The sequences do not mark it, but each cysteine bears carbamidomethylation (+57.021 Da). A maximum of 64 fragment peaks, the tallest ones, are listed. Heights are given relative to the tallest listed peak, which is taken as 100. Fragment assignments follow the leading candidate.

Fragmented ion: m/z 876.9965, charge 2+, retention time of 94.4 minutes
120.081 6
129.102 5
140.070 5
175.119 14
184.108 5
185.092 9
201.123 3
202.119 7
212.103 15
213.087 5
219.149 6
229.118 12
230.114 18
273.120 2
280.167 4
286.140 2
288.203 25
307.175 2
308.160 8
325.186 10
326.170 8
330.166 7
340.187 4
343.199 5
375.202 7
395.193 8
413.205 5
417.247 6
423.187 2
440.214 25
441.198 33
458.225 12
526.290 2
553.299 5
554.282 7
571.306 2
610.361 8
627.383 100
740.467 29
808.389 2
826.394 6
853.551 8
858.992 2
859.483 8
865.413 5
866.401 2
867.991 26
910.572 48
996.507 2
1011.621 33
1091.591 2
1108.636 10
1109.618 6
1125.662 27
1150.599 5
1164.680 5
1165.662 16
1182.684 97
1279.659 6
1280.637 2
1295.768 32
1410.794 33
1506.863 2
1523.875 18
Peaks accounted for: 175.119 y(1), 288.203 y(2), 417.247 y(3), 627.383 y(5), 740.467 y(6), 853.551 y(7), 910.572 y(8), 1011.621 y(9), 1125.662 y(10), 1182.684 y(11), 1295.768 y(12), 1410.794 y(13), 1523.875 y(14), 230.114 b(2), 343.199 b(3), 458.225 b(4), 571.306 b(5), 610.361 y(5)-NH3, 1108.636 y(10)-NH3, 1164.680 y(11)-H2O, 1165.662 y(11)-NH3, 1506.863 y(14)-NH3, 212.103 b(2)-H2O, 213.087 b(2)-NH3, 325.186 b(3)-H2O, 326.170 b(3)-NH3, 440.214 b(4)-H2O, 441.198 b(4)-NH3, 553.299 b(5)-H2O, 554.282 b(5)-NH3, 826.394 b(8)-NH3, 996.507 b(10)-NH3, 202.119 a(2), 867.991 parent-H2O²⁺, 201.123 LD-CO internal, 229.118 LD internal, 273.120 GNT internal, 286.140 DLG internal, 330.166 TLD internal, 340.187 PLE internal
Best candidate: QTLDLGNTGLLPLEIR (confidence 99%)
Molecular formula: C77H133N21O25 | Share of listed intensity explained: 86% | Measured neutral mass: 1751.978 Da | Order not fixed by the main ion series: Q1-T2, P12-L13

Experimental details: Source species: Solanum lycopersicum. The sample: strain: Micro-Tom; material: stamens from 10 mm floral buds. Proteins were subjected to digestion with trypsin. Acquired on Q Exactive.